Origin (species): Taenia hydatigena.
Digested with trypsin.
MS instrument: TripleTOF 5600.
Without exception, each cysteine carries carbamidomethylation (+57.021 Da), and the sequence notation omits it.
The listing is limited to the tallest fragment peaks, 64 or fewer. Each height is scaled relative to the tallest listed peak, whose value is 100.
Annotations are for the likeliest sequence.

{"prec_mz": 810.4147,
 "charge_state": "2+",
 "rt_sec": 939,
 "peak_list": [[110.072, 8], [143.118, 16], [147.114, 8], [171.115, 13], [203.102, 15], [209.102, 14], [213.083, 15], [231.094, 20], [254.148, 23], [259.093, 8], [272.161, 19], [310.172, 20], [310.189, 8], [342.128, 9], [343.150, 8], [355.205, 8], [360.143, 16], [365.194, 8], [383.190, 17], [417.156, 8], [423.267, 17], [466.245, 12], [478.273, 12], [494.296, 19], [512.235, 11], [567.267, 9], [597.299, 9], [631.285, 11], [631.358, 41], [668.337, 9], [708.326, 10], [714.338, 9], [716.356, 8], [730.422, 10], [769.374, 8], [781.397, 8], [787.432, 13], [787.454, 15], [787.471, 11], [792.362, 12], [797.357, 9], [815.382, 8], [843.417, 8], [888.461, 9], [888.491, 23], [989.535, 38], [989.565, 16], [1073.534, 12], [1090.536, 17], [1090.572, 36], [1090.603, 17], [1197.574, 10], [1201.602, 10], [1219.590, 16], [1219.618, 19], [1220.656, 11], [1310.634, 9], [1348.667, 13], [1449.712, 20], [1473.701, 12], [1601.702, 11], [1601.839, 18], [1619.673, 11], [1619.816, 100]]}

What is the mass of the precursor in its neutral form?
The expression (m/z − 1.00728) × 2 evaluates to 1618.815 Da.

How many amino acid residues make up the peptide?
15 residues in total.

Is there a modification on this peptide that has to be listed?
Modifications to report: none.

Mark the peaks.
147.114 y1, 310.172 y2, 423.267 y3, 494.296 y4, 631.358 y5, 730.422 y6, 787.454 y7, 888.491 y8, 989.535 y9, 1090.603 y10, 1219.618 y11, 1348.667 y12, 1449.712 y13, 171.115 b2, 272.161 b3, 631.285 b6, 1197.574 b12, 1310.634 b13, 1473.701 b14, 1201.602 y11-H2O, 716.356 y13-H2O++, 254.148 b3-H2O, 383.190 b4-H2O, 512.235 b5-H2O, 714.338 b7-H2O, 815.382 b8-H2O, 143.118 a2, 1619.816 precursor, 203.102 int. TT, 209.102 int. HA, 259.093 int. EE, 365.194 int. GVHA, 110.072 immonium H

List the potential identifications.
1) GITEETTTGVHALYK | very high, 99%

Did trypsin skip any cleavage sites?
Zero missed sites.

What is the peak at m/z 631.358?
The signal at m/z 631.358 is annotated y5: the last 5 residues (HALYK), charge 1+.